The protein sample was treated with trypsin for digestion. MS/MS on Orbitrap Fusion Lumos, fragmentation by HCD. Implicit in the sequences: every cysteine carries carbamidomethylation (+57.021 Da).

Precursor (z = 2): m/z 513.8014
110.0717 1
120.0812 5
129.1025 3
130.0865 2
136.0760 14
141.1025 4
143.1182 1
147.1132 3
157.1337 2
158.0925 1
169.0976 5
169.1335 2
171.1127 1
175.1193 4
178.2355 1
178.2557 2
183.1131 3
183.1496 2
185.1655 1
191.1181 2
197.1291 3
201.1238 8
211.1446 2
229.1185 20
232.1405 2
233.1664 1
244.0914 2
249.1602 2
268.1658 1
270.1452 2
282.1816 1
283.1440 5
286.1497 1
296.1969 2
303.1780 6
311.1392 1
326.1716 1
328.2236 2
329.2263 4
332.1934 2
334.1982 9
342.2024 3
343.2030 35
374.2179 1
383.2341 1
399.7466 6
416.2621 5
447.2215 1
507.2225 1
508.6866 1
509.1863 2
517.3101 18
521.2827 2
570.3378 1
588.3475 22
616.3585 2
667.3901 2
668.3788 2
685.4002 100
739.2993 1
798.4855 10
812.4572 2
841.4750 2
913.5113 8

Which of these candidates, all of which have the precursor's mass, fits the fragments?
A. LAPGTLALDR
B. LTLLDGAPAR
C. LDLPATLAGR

C, LDLPATLAGR. Matches (b and y ions) = 3 for A, 5 for B and 13 for C.

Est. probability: 99%
Fragment matches: {"y1": 175.1193, "y2": 232.1405, "y3": 303.1780, "y4": 416.2621, "y5": 517.3101, "y6": 588.3475, "y7": 685.4002, "y7++": 343.2030, "y8": 798.4855, "y8++": 399.7466, "y9": 913.5113, "b2": 229.1185, "b3": 342.2024, "y1-NH3": 158.0925, "y3-NH3": 286.1497, "y6-H2O": 570.3378, "y7-H2O": 667.3901, "y7-NH3": 668.3788, "y7-H2O++": 334.1982, "a2": 201.1238, "int. PA-CO": 141.1025, "int. PA": 169.0976, "int. LP-CO": 183.1496, "int. LP": 211.1446, "int. PAT": 270.1452, "int. LPA": 282.1816, "int. DLP": 326.1716}